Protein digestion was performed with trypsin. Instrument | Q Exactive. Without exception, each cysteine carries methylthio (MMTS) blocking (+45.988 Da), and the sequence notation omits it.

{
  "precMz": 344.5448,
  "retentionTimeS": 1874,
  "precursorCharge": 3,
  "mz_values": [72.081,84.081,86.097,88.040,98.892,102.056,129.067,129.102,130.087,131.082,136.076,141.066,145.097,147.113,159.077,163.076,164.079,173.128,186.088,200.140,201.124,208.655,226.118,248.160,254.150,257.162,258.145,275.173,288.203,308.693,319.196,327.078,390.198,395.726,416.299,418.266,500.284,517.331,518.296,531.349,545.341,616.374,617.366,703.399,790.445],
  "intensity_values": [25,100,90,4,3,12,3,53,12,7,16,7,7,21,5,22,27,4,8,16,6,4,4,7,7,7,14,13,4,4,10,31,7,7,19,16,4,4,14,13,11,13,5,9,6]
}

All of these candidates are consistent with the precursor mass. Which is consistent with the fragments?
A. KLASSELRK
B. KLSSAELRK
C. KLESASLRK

Pick B, KLSSAELRK. Matched b and y fragment ions: 6 for A, 8 for B and 5 for C.

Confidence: high, 99%
What each peak is:
y1: 147.113
y3: 416.299
y3^2+: 208.655
y4: 545.341
y5: 616.374
y5^2+: 308.693
y7: 790.445
y7^2+: 395.726
y1-18: 129.102
y1-17: 130.087
y3-17^2+: 200.140
Imm-K-17: 84.081
Imm-L/I: 86.097
Imm-E: 102.056